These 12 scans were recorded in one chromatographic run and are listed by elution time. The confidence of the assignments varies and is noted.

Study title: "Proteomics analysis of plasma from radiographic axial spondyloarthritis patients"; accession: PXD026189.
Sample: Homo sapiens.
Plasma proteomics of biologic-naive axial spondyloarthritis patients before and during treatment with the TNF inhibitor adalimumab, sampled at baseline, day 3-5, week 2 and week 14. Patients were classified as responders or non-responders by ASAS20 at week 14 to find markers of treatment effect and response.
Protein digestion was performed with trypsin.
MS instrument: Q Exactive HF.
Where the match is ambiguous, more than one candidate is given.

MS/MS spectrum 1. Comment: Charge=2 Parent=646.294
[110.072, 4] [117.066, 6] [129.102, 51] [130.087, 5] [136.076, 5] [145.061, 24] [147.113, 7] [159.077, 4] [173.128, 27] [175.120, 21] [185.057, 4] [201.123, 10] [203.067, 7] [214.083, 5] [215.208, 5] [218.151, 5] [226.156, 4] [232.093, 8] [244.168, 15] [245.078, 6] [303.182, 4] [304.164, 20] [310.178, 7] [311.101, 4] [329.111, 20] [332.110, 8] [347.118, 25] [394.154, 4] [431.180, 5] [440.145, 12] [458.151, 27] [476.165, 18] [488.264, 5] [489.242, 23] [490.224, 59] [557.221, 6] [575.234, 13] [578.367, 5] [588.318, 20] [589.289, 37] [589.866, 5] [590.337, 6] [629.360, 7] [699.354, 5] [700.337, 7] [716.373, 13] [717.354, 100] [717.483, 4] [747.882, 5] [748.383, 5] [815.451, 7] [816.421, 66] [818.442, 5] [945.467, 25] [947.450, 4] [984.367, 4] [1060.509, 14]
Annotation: 717.354 = y6+ | 816.421 = y7+ | 490.224 = y4+ | 589.289 = y5+ | 458.151 = b5-H2O+ | 945.467 = y8+ | 347.118 = b4+ | 145.061 = b2+ | 175.120 = y1+ | 329.111 = b4-H2O+ | 304.164 = y2+ | 476.165 = b5+ | 1060.509 = y9+ | 575.234 = b6+ | 232.093 = b3+ | 332.110 = internal-SDE | 700.337 = y6-NH3+ | 203.067 = internal-SD | 557.221 = b6-H2O+ | 245.078 = internal-DE | 117.066 = a2+ | 214.083 = b3-H2O+ | 431.180 = internal-SDEV | 185.057 = internal-SD-H2O
ID: SGSDEVQVGQ(+0.98)Q(+0.98)R
Chance of being right: 80%
Alternatives: SGSDEVQ(+0.98)VGQQ(+0.98)R - 10%
Species: Homo sapiens | Precursor neutral mass: 1290.573 Da

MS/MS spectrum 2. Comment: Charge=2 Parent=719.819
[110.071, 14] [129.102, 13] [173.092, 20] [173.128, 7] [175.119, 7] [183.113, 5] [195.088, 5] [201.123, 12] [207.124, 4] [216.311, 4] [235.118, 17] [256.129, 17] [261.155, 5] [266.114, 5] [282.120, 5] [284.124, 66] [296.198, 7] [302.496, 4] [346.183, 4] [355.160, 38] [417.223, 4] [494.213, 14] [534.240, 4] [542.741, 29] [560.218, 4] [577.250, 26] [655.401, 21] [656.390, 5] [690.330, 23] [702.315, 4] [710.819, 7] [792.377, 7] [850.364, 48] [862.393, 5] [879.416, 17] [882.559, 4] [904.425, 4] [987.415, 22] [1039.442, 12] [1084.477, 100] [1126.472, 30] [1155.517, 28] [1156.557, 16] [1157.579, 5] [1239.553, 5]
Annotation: 1084.477 = y9+ | 284.124 = b2+ | 850.364 = y7+ | 355.160 = b3+ | 542.741 = y9++ | 1155.517 = y10+ | 577.250 = y5+ | 690.330 = y6+ | 987.415 = y8+ | 256.129 = a2+ | 235.118 = internal-PH | 494.213 = y8++ | 110.071 = immonium H | 175.119 = y1+ | 710.819 = parent-H2O++ | 266.114 = b2-H2O+ | 862.393 = b7+ | 207.124 = internal-PH-CO | 346.183 = y3+ | 417.223 = y4+ | 560.218 = y5-NH3+
ID: (+26.02)-EQAPHC(+57.02)IC(+57.02)ANGR
Chance of being right: 90%
Alternatives: n/a
Species: Homo sapiens | Precursor neutral mass: 1437.623 Da

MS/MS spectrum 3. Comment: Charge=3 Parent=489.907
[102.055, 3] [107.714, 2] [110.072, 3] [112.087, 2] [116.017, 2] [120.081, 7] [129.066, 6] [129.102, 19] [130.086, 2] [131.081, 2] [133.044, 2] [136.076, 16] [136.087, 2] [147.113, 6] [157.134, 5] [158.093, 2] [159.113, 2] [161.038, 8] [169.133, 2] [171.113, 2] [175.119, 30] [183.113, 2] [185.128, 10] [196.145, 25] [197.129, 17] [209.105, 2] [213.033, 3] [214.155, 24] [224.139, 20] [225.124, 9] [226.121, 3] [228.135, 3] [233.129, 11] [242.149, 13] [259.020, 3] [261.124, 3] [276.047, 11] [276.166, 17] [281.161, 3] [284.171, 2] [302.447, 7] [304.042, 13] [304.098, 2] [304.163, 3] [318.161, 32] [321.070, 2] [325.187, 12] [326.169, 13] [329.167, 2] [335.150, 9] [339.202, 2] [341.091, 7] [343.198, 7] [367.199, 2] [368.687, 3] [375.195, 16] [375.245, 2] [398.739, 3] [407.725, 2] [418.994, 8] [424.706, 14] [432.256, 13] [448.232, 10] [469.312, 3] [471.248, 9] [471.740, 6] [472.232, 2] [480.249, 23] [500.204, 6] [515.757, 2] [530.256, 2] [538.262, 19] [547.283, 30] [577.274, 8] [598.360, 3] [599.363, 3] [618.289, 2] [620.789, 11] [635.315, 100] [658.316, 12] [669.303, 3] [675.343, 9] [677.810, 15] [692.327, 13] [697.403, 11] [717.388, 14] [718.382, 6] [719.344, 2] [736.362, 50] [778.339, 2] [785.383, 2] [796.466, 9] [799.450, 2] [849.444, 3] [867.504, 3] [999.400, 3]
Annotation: 175.119 = y1+ | 677.810 = y10++ | 424.706 = y6++ | 620.789 = y9++ | 448.232 = y3+ | 335.150 = y2+ | 577.274 = y4+ | 500.204 = y7++ | 999.400 = y7+ | 669.303 = y10-NH3++ | 102.055 = immonium E | 228.135 = b2+ | 469.312 = b4+ | 339.202 = b3-NH3+ | 133.044 = immonium C(cam) | 158.093 = y1-NH3+ | 112.087 = immonium R-NH3
ID: LNKLC(+47.98)RDELC(+57.02)R
Chance of being right: 40%
Alternatives: n/a
Precursor neutral mass: 1466.699 Da

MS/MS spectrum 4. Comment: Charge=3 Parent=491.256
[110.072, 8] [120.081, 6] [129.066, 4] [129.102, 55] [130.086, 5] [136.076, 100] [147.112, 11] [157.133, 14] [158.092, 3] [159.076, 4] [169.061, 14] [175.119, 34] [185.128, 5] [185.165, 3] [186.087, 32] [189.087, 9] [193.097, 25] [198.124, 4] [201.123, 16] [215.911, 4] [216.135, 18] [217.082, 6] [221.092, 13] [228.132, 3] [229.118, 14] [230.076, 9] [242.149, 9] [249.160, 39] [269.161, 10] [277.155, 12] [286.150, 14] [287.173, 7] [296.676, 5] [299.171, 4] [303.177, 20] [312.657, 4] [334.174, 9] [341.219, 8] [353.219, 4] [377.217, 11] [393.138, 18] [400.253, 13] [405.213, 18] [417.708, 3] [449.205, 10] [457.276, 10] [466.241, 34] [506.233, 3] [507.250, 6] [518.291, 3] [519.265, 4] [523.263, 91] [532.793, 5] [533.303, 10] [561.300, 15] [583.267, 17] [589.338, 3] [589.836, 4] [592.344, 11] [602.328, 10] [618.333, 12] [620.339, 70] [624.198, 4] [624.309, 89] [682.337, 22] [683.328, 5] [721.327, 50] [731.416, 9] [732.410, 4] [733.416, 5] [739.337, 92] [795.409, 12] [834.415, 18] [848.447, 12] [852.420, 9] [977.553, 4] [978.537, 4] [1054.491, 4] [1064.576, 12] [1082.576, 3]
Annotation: 136.076 = immonium Y | 739.337 = y6+ | 523.263 = y4+ | 624.309 = y5+ | 620.339 = b6+ | 721.327 = y6-H2O+ | 249.160 = internal-YL-CO | 175.119 = y1+ | 466.241 = y3+ | 193.097 = internal-GY-CO | 303.177 = y2+ | 216.135 = b2+ | 834.415 = y7-H2O+ | 405.213 = internal-AIGY | 201.123 = internal-LN(+0.98)-CO | 229.118 = internal-LN(+0.98) | 286.150 = y2-NH3+ | 157.133 = internal-AI-CO | 400.253 = b4+ | 221.092 = internal-GY | 848.447 = b8+ | 277.155 = internal-YL | 592.344 = a6+ | 449.205 = internal-GYLN(+0.98) | 602.328 = b6-H2O+ | 457.276 = b5+ | 269.161 = b3-H2O+ | 189.087 = internal-N(+0.98)T-CO | 852.420 = y7+ | 334.174 = internal-IGY | 242.149 = internal-AIG | 287.173 = b3+ | 217.082 = internal-N(+0.98)T | 733.416 = b7+ | 185.128 = internal-AI | 1054.491 = y9-H2O+ | 159.076 = internal-TG | 198.124 = b2-H2O+ | 312.657 = y5++ | 506.233 = y4-NH3+ | 158.092 = y1-NH3+ | 417.708 = y7-H2O++
ID: SKAIGYLN(+0.98)TGYQR
Chance of being right: 99%
Alternatives: n/a
Chemical formula: C65H102N18O21 | Species: Homo sapiens | Precursor neutral mass: 1470.746 Da

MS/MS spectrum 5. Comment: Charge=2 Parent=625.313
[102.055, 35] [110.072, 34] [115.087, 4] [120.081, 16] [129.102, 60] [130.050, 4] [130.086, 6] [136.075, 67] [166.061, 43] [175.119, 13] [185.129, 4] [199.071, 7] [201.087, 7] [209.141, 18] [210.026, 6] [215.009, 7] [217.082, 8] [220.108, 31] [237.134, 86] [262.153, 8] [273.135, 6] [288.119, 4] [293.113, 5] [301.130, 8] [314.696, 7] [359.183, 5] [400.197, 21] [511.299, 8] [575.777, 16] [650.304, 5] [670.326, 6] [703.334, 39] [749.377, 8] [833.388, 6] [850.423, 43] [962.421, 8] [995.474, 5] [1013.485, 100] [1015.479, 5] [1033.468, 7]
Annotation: 1013.485 = y7+ | 237.134 = b2+ | 136.075 = immonium Y | 850.423 = y6+ | 110.072 = immonium H | 400.197 = b3+ | 209.141 = a2+ | 575.777 = y8++ | 175.119 = y1+ | 301.130 = internal-HY | 749.377 = y5+ | 273.135 = internal-HY-CO | 359.183 = y2-H2O+ | 650.304 = y4+ | 995.474 = y7-H2O+
ID: VHYTVC(+57.02)IW(+15.99)R
Chance of being right: 75%
Alternatives: n/a
Precursor neutral mass: 1248.611 Da

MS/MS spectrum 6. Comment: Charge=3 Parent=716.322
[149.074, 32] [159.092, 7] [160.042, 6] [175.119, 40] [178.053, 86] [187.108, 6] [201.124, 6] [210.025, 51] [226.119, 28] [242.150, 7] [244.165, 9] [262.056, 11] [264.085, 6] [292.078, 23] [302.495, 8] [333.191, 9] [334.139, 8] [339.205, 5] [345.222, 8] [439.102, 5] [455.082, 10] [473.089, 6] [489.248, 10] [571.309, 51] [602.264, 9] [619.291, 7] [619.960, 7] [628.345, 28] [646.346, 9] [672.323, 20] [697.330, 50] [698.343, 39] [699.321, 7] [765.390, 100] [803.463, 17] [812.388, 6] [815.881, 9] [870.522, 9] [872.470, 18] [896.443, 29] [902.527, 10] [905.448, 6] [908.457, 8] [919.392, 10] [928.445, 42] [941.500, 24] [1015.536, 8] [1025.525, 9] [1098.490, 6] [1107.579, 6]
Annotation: 765.390 = y7+ | 571.309 = y5+ | 928.445 = y15++ | 175.119 = y1+ | 896.443 = y15-CH4SO++ | 628.345 = y6+ | 292.078 = b2+ | 815.881 = y13++ | 345.222 = y3+ | 619.291 = y15+++ | 1098.490 = y9+ | 264.085 = a2+
ID: MC(+57.02)PQLQQYE(+57.02)M(+15.99)HGPEGLR
Chance of being right: 55%
Alternatives: MC(+57.02)PQLQQYEM(+15.99)H(+57.02)GPEGLR - 20%
Precursor neutral mass: 2145.944 Da

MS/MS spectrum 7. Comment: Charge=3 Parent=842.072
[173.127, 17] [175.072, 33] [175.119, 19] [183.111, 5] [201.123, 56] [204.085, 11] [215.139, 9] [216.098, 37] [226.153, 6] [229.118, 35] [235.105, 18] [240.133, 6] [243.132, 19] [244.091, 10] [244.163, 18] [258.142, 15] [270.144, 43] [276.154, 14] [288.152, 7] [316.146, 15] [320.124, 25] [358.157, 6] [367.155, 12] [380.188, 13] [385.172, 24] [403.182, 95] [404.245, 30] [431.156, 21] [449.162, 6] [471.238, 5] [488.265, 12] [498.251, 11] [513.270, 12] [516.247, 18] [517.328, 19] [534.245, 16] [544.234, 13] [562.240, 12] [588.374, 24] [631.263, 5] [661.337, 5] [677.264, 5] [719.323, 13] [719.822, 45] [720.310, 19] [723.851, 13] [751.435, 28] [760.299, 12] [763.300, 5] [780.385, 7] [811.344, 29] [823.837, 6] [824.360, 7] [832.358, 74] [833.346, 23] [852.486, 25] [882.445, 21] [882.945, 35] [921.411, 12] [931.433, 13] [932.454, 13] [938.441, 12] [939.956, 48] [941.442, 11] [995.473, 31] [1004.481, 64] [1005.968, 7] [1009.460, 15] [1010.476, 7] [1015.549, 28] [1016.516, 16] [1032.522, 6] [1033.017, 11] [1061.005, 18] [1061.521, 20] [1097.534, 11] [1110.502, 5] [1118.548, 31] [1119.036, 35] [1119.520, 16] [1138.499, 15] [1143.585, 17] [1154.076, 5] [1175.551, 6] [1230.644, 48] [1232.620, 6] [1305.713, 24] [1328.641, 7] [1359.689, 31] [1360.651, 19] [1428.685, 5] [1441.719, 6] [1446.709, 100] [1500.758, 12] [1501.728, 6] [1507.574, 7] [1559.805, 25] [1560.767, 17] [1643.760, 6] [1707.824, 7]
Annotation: 1446.709 = y12+ | 403.182 = b4+ | 1004.481 = y17++ | 201.123 = internal-SI | 939.956 = y16++ | 1230.644 = y10+ | 270.144 = b3-H2O+ | 216.098 = internal-SQ | 229.118 = internal-ID | 882.945 = y15++ 13C | 175.072 = b2+ | 995.473 = y17-H2O++ | 1118.548 = y19++ | 1359.689 = y11+ | 404.245 = y3+ | 751.435 = y6+ | 1015.549 = y8+ | 852.486 = y7+ | 1559.805 = y13+ | 320.124 = internal-N(+0.98)GF | 588.374 = y5+ | 385.172 = b4-H2O+ | 882.445 = y15++ | 243.132 = internal-IE | 517.328 = y4+ | 235.105 = internal-YA | 1061.005 = y18++ | 1143.585 = y9+ | 173.127 = internal-SI-CO | 258.142 = y2-H2O+ | 276.154 = y2+ | 723.851 = y12++ | 931.433 = y16-NH3++ | 498.251 = b5-H2O+ | 215.139 = internal-IE-CO | 288.152 = b3+ | 183.111 = internal-SI-H2O | 1428.685 = y12-H2O+
ID: SSIDIEN(+0.98)GFISESQYTYALKEK with an M+1 precursor
Chance of being right: 90%
Alternatives: n/a
Chemical formula: C112H171N25O41 | Species: Homo sapiens | Precursor neutral mass: 2523.194 Da (M+1 peak)

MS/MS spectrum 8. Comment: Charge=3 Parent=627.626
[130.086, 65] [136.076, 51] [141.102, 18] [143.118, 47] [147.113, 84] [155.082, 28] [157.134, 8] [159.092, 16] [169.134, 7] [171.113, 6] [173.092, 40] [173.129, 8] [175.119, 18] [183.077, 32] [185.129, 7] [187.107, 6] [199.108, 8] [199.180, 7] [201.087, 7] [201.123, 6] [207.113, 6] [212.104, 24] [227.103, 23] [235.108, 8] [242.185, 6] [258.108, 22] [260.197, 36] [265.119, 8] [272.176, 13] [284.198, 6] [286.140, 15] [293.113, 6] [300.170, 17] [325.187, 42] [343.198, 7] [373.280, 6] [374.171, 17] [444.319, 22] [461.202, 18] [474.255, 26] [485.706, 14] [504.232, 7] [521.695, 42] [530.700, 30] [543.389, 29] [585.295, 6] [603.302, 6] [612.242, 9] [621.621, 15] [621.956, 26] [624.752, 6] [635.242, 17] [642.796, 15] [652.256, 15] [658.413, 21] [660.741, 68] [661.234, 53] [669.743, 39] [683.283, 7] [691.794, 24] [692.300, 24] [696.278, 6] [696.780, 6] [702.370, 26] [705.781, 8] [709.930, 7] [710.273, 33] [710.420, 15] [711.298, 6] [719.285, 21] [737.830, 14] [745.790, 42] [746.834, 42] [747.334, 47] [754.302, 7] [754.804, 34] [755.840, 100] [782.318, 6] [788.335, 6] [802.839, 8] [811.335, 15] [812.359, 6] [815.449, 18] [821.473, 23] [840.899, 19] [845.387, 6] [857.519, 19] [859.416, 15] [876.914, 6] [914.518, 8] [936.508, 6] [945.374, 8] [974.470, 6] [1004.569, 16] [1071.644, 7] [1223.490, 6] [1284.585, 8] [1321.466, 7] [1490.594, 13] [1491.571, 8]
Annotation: 755.840 = y12++ | 147.113 = y1+ | 130.086 = y1-NH3+ | 136.076 = immonium Y | 747.334 = y12-NH3++ | 746.834 = y12-H2O++ | 173.092 = a2+ | 260.197 = y2+ | 183.077 = b2-H2O+ | 543.389 = y5+ | 621.956 = parent-NH3+++ | 821.473 = y7+ | 258.108 = b3+ | 444.319 = y4+ | 658.413 = y6+ | 840.899 = y14++ | 635.242 = b6+ | 286.140 = internal-DVA | 621.621 = parent-H2O+++ | 1490.594 = b13-H2O+ | 945.374 = b8+ | 201.087 = b2+ | 936.508 = y8+ | 373.280 = y3+ | 242.185 = y2-H2O+ | 782.318 = b7+ | 284.198 = internal-VAL
ID: EAGIPEFYDYDVALIK plus a calcium ion in place of two protons (+37.947 Da), site not determined
Chance of being right: 90%
Alternatives: n/a
Species: Homo sapiens | Precursor neutral mass: 1879.856 Da

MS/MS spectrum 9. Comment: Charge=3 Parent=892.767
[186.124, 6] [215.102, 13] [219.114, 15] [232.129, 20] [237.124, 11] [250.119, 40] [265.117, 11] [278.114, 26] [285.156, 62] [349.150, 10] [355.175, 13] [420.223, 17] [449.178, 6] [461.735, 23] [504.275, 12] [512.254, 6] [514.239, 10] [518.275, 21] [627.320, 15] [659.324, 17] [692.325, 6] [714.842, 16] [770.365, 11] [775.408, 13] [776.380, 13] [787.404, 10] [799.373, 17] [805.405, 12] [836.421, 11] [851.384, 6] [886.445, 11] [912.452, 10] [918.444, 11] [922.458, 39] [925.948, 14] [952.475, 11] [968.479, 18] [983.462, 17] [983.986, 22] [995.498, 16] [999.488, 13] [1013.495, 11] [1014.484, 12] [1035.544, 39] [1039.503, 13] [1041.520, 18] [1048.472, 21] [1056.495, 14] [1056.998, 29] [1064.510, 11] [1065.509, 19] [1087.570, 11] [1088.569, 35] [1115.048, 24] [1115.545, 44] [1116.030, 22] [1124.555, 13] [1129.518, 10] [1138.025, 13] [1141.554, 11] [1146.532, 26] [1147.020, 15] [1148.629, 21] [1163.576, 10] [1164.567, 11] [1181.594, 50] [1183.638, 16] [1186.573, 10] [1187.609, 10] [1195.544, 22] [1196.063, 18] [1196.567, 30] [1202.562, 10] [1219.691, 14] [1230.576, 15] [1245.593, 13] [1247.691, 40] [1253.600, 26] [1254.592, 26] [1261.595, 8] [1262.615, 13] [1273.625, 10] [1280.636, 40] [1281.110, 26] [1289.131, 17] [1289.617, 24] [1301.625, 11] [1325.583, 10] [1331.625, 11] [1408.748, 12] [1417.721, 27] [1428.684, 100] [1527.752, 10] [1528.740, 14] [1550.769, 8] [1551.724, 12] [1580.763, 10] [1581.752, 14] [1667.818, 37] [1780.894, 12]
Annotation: 285.156 = b3+ | 1181.594 = y10+ | 1115.545 = y18++ 13C | 1667.818 = y14+ | 1196.567 = y19++ | 1417.721 = y12+ | 1253.600 = y20++ | 1115.048 = y18++ | 983.986 = y16++ | 232.129 = y2+ | 968.479 = y8+ | 1041.520 = y17++ | 1289.131 = y21++ | 1581.752 = y13+ 13C | 1124.555 = y9+ | 215.102 = y2-NH3+ | 1780.894 = y15+ | 1164.567 = y10-NH3+ | 1141.554 = b19++ | 1580.763 = y13+ | 1163.576 = y10-H2O+ | 349.150 = internal-ANY | 449.178 = internal-FDW
ID: VANYFDWISYHVGRPFISQ(+0.98)YNV
Chance of being right: 95%
Alternatives: n/a
Chemical formula: C128H174N30O34 | Species: Homo sapiens | Precursor neutral mass: 2675.279 Da

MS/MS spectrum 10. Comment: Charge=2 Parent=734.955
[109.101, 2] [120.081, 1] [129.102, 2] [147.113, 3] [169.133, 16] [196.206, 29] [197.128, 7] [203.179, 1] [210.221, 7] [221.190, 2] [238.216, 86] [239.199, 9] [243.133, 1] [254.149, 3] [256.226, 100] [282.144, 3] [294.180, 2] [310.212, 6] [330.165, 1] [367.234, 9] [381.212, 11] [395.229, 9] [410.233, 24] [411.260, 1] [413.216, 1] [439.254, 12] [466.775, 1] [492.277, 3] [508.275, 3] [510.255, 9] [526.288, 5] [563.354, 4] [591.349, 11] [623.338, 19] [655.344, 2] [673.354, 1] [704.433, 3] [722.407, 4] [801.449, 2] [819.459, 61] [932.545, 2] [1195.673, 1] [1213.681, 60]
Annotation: 310.212 = b3-H2O+ | 147.113 = y1+ | 129.102 = y1-H2O+
ID: LITNQGRIQIALK with an M+1 precursor
Chance of being right: 25%
Alternatives: n/a
Precursor neutral mass: 1467.895 Da (M+1 peak)

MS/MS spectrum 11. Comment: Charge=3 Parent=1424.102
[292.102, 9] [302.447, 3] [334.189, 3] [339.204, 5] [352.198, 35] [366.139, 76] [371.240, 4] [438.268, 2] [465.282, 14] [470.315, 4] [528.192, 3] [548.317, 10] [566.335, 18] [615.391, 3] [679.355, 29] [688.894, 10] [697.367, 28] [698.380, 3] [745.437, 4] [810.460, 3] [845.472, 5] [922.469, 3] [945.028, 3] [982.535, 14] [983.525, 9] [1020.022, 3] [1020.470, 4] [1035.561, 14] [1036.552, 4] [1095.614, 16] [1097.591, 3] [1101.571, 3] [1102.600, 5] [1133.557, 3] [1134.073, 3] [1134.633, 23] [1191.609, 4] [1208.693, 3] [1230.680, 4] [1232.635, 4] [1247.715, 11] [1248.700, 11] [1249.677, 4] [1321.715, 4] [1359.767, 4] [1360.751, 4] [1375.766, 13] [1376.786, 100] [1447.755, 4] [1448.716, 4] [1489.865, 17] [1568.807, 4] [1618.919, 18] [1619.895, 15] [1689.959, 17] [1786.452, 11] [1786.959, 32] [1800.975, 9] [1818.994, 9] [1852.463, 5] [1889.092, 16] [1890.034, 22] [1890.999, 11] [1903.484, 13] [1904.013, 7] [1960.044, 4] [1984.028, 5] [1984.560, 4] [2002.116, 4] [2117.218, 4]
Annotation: 1376.786 = y12+ | 352.198 = b3+ | 1786.959 = y32++ | 679.355 = b6-H2O+ | 697.367 = b6+ | 1134.633 = b10+ | 566.335 = b5+ | 1618.919 = y14+ | 1489.865 = y13+ | 1689.959 = y15+ | 1095.614 = y9+ | 982.535 = y8+ | 465.282 = b4+ | 1035.561 = b9+ | 1375.766 = b12+ | 1247.715 = b11+ | 548.317 = y9++ | 688.894 = y12++ | 1800.975 = y16-NH3+ | 1852.463 = y33++ | 845.472 = y7+ | 339.204 = internal-PQL | 1447.755 = y26++ | 1359.767 = y12-NH3+ | 2002.116 = y18+ | 745.437 = y13++ | 1230.680 = b11-NH3+ | 945.028 = y17++ | 615.391 = y5+ | 1208.693 = y10+ | 922.469 = b8+ | 334.189 = b3-H2O+ | 438.268 = internal-PQLV
ID: TIHLTMPQLVLQGSYDLQ(+0.98)DLLAQAELPAILHTELNLQK with an M+1 precursor
Chance of being right: 85%
Alternatives: n/a
Chemical formula: C192H314N48O59S | Species: Homo sapiens | Precursor neutral mass: 4269.284 Da (M+1 peak)

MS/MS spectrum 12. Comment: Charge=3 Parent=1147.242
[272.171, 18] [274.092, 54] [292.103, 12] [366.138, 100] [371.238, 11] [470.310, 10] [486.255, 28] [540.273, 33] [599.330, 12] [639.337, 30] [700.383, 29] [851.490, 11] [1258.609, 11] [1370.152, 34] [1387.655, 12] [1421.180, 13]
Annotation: 1370.152 = y22++ | 540.273 = y4+ | 639.337 = y5+ | 700.383 = b6+ | 486.255 = b4+ | 272.171 = y2+ | 599.330 = b5+ | 1387.655 = y11+ | 851.490 = y7+ | 1258.609 = y10+
ID: VEKELTPEVLQEWLDELEEMM(+15.99)LVVHMPR with an M+1 precursor
Chance of being right: 55%
Alternatives: VEKELTPEVLQEWLDELEEM(+15.99)MLVVHMPR with an M+1 precursor - 35%
Species: Homo sapiens | Precursor neutral mass: 3438.704 Da (M+1 peak)